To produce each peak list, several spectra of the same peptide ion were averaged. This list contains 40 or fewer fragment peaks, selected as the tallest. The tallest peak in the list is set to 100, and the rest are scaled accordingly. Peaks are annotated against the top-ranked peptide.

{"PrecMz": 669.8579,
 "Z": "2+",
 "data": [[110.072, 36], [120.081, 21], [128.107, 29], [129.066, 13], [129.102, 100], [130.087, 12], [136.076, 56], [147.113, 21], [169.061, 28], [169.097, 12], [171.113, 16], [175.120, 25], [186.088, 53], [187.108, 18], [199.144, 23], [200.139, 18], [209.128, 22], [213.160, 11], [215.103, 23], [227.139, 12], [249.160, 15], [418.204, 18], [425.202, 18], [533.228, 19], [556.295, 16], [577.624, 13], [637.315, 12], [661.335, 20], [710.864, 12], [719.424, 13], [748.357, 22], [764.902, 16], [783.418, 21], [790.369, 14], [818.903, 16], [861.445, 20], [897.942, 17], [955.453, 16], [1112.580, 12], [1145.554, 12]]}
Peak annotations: 129.102 y1-H2O, 110.072 Imm-H, 128.107 a1, 199.144 a2, 209.128 b2-H2O, 147.113 y1, 783.418 y7, 661.335 p-NH3(2+), 425.202 b4-H2O, 556.295 b5, 719.424 y7-CH4SO, 227.139 b2, 130.087 y1-NH3, 1112.580 y10
Peptide call: (ac)-LADTIAAHM(ox)PLK
Certainty: fairly high
Source protein: Lon protease (lon, P0A9M0); Protein positions: 165-176

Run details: The origin of the sample is Escherichia coli. Method used for fragmentation: HCD.